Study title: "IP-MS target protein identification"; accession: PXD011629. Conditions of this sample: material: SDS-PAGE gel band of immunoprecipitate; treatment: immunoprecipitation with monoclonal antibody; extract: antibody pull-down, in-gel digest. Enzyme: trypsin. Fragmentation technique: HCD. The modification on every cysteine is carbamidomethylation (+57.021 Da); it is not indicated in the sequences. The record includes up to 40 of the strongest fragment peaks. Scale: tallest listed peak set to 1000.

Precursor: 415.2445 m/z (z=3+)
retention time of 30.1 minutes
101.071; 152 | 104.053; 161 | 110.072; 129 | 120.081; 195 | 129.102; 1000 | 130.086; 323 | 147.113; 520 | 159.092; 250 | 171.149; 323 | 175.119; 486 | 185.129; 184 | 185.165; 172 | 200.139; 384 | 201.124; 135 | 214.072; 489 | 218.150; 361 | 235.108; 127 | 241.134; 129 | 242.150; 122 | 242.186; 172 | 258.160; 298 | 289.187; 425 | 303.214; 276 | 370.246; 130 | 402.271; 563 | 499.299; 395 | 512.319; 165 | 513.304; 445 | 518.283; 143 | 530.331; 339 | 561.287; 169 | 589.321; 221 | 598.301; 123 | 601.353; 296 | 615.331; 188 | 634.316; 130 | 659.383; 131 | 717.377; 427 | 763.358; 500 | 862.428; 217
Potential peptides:
#1 LKQMNVQLAAK (prob. 99%)
Elemental formula: C54H98N16O15S; Error: -0.1 ppm; Share of listed intensity explained: 48%; Bonds covered: 8 of 10; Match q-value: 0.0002; Protein match: Voltage-gated hydrogen channel 1 (HVCN1, Q96D96); Location: 231-241; Species: Homo sapiens; Observed mass: 1242.712 Da; Stretches of unproven order: L1-K2, M4-N5
Assignments:
147.11: y1
218.15: y2
289.19: y3
402.27: y4
530.33: y5
242.19: b2
370.25: b3
615.33: b5
129.10: y1-H2O
130.09: y1-NH3
200.14: y2-H2O
201.12: y2-NH3
513.30: y5-NH3
598.30: b5-NH3
101.07: imm(Q)
104.05: imm(M)